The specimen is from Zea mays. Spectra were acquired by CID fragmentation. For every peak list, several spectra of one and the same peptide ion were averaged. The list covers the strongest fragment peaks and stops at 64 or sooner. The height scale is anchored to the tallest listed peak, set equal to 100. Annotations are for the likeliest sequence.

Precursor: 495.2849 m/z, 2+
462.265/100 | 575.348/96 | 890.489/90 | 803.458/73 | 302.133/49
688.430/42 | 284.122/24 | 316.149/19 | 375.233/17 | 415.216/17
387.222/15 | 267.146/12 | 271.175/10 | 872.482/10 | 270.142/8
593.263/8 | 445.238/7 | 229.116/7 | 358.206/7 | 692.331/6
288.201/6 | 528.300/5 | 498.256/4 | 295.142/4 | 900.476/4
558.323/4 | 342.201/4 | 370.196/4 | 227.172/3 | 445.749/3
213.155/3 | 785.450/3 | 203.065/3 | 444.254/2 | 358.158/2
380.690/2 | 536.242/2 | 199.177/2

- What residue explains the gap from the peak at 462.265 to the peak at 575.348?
  The gap amounts to 113.083; the matching residue is leucine or isoleucine (L/I) at residue mass 113.084.

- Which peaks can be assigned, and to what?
  199.18: internal LL-28 | 203.07: internal SD | 227.17: internal LL | 229.12: internal DL | 271.18: y2-17 | 284.12: b3-18 | 288.20: y2 | 302.13: b3 | 316.15: internal SDL | 342.20: internal DLL | 358.21: y3-17 | 375.23: y3 | 387.22: a4 | 415.22: b4 | 444.25: y4-18 | 445.24: y4-17 | 445.75: y8^2 | 462.27: y4 | 528.30: b5 | 558.32: y5-17 | 575.35: y5 | 688.43: y6 | 785.45: y7-18 | 803.46: y7 | 872.48: y8-18 | 890.49: y8

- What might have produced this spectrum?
  VSDLLSSLR (confidence 0.99)

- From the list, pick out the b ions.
  b3, b4 and b5.

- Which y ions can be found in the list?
  y2, y3, y4, y5, y6, y7 and y8.

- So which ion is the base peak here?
  The ion y4 accounts for m/z 462.265: the last 4 residues (SSLR), charge 1+.

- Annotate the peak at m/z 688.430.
  The peak at m/z 688.430 is assigned to y6, which represents the last 6 residues (LLSSLR), charge 1+.